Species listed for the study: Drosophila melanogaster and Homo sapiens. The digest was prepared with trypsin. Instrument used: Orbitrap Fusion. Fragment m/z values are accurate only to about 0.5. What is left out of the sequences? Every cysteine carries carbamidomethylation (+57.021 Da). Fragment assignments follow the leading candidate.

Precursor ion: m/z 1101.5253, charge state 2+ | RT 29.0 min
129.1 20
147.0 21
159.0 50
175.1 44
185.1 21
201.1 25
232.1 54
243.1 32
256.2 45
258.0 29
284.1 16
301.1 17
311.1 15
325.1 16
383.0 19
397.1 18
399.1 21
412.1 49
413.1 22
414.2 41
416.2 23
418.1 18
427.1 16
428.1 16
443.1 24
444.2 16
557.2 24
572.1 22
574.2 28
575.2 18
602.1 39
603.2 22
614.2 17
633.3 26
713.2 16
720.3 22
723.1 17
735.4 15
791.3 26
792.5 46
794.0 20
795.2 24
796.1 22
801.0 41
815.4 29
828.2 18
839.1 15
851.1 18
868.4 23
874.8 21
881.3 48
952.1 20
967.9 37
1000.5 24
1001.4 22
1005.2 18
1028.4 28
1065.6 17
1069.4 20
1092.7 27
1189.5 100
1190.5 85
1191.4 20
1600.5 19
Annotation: 175.1 = y1, 633.3 = y7, 720.3 = y8, 791.3 = y9, 1189.5 = y13, 801.0 = y16++, 881.3 = y17++, 185.1 = b2, 256.2 = b3, 602.1 = b5, 414.2 = a4, 574.2 = a5, 1092.7 = precursor-H2O++, 159.0 = immonium W, 1190.5 = y13 13C
Peptide call: ALAWCPWQPSTLASGGGTADR, probability 0.99
Precursor error: +1.7 ppm
Explained intensity: 37%
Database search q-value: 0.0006
Protein: Cell division cycle protein 20 homolog (fzy, Q6NR32)
Residues: 387-407
Organism: Drosophila melanogaster
Order taken from the database: A1-L2, P6-Q8, P9-L12, G15-D20